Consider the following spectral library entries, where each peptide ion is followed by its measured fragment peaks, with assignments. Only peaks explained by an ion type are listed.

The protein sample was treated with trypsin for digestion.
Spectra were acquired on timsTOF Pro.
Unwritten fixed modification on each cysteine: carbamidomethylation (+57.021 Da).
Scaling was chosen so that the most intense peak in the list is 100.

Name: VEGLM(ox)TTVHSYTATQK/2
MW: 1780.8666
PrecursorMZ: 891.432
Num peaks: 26
229.119 16 b2
376.222 22 y3
546.248 21 b5
548.308 14 y5
629.293 15 b6-H2O
647.293 27 b6
660.330 13 y12-CH4SO++
668.319 13 b12++
683.322 15 y12-H2O++
692.329 22 y12++
692.826 29 y12++ M+1
720.351 14 a7
748.342 22 b7
777.374 36 y14++
781.378 23 y7-NH3
798.396 43 y7
841.888 16 y15++
859.432 77 prec-CH4SO++
859.939 100 prec-CH4SO++ M+1
882.425 42 prec-H2O++
882.912 15 prec-NH3++
935.446 86 y8
984.470 20 b9
1034.511 15 y9
1236.608 18 y11
1406.652 23 b13
Confidence in the match: 0.99

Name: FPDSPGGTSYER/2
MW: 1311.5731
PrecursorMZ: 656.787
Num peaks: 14
342.143 7 b3-H2O
429.171 8 b4-H2O
433.701 35 y8++
447.181 11 b4
536.239 6 y4-H2O
544.233 6 b5
554.254 16 y4
574.242 7 y11-H2O++
583.254 64 y11++
751.331 7 y7-H2O
769.338 30 y7
866.390 100 y8
953.421 29 y9
1068.452 28 y10
Confidence in the match: 0.99